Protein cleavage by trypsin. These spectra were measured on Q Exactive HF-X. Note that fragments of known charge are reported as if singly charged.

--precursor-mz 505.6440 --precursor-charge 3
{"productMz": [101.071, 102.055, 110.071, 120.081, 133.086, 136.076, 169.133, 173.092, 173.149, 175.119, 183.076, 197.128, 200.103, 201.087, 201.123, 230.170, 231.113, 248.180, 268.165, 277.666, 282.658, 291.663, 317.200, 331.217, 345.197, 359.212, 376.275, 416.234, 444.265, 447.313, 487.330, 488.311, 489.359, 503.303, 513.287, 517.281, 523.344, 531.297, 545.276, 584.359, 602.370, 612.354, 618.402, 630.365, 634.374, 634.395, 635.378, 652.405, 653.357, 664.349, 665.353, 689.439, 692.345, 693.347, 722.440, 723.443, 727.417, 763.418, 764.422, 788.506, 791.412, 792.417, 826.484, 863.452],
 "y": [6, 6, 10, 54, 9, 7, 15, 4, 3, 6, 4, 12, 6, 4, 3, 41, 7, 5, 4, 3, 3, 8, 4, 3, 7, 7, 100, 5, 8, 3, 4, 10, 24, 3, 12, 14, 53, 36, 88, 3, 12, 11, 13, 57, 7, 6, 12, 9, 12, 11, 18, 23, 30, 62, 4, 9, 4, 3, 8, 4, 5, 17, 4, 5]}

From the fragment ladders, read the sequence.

Precursor at m/z 505.6440 and 3+, hence neutral mass 1513.910 Da.

For the y series, read from the C-terminus and start from water plus a proton (19.018):
y1 376.275: +357.257 = K(+229.16)
y2 489.359: +113.084 = L/I
y3 618.402: +129.043 = E
y4 689.439: +71.037 = A
y5 788.506: +99.067 = V
Delta (MH+ - last y): 726.41 = residues left unassigned

Series: b; read from: N-terminus; start: a proton (1.007):
b1 345.197: +344.190 = D with the terminal +229.16
b2 444.265: +99.068 = V
b3 531.297: +87.032 = S
b4 630.365: +99.068 = V
b5 727.417: +97.052 = P
b6 826.484: +99.067 = V

Match = [TMT6plex]-DVSVPVAEIK[TMT6plex], mass (calc.) = 1513.912 Da. The masses do not tell L from I, so that choice is not read from the ladders.

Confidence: high, 99%
Explained peaks: 102.055 E immonium | 230.170 intact tag | 268.165 internal-PVA | 317.200 a1 | 345.197 b1 | 376.275 y1 | 444.265 b2 | 489.359 y2 | 503.303 a3 | 513.287 b3-H2O | 531.297 b3 | 602.370 a4 | 612.354 b4-H2O | 618.402 y3 | 630.365 b4 | 689.439 y4 | 727.417 b5 | 788.506 y5 | 826.484 b6